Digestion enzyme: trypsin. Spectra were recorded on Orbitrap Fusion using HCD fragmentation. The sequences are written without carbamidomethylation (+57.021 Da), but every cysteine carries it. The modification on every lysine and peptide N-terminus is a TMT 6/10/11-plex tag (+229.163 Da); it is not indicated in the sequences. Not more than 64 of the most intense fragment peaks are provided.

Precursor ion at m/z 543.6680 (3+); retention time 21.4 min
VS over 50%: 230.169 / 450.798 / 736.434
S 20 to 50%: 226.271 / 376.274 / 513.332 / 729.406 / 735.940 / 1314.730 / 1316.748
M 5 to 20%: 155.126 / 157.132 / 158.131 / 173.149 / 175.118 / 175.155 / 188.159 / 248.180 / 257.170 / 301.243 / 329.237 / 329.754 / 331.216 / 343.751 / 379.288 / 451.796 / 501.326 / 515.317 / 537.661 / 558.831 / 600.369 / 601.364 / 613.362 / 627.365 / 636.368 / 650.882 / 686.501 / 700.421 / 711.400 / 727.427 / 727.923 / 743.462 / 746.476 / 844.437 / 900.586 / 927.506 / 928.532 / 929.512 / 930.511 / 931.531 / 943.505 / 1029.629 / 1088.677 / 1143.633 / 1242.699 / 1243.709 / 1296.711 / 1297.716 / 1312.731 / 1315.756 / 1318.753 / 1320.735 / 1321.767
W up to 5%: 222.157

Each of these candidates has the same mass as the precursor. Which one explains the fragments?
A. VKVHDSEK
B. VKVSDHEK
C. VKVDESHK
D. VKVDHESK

C, VKVDESHK. Matches (b and y ions) = 8 for A, 8 for B, 17 for C and 11 for D.

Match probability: 99%
Peaks accounted for: 230.17 = intact tag; 257.17 = y2^2; 301.24 = a1; 329.24 = b1; 343.75 = b2^2; 376.27 = y1; 450.80 = b4^2; 513.33 = y2; 515.32 = b5^2; 537.66 = p-H2O^3; 558.83 = b6^2; 600.37 = y3; 627.37 = b7^2; 650.88 = y7^2; 686.50 = b2; 711.40 = y4-H2O; 729.41 = y4; 844.44 = y5; 900.59 = b4; 943.51 = y6; 1029.63 = b5